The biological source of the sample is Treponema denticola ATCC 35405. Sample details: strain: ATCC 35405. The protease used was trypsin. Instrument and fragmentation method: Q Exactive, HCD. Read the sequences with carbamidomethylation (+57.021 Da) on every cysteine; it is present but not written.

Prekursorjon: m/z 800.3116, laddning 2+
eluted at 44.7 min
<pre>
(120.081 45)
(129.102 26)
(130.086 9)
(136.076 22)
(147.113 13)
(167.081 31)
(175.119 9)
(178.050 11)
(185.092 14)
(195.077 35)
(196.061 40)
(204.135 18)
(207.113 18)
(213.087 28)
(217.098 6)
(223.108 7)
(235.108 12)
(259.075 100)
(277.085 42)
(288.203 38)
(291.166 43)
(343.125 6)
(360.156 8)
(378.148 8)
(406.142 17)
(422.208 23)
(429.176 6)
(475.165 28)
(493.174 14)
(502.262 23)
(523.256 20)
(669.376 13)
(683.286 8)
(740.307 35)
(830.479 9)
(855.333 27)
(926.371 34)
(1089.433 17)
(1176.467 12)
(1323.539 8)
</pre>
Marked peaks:
147.11 → y1 +K
204.14 → y2 +G
291.17 → y3 +S
422.21 → y4 +M
523.26 → y5 +T
683.29 → y6 +C
740.31 → y7 +G
855.33 → y8 +D
926.37 → y9 +A
1089.43 → y10 +Y
1176.47 → y11 +S
1323.54 → y12 +F
277.09 → b2 +EM(+15.99)
129.10 → y1-H2O
130.09 → y1-NH3
213.09 → b2-CH4SO
259.08 → b2-H2O
360.16 → b3-CH4SO
406.14 → b3-H2O
493.17 → b4-H2O
207.11 → int. FS-CO
217.10 → int. FS-H2O
235.11 → int. FS
120.08 → imm. F
136.08 → imm. Y
Candidates, best first:
  EM(+15.99)FSYADGCTMSGK, 99%
Modified residues: oxidation on M2 | Precursor error: +2.2 ppm | Explained intensity: 69% | Bonds covered: 12 of 13 | Protein match: Tyrosine phenol-lyase (tpl, Q73NN4) | Residues: 246-259 | Taxon: Treponema denticola | Precursor neutral mass: 1598.609 Da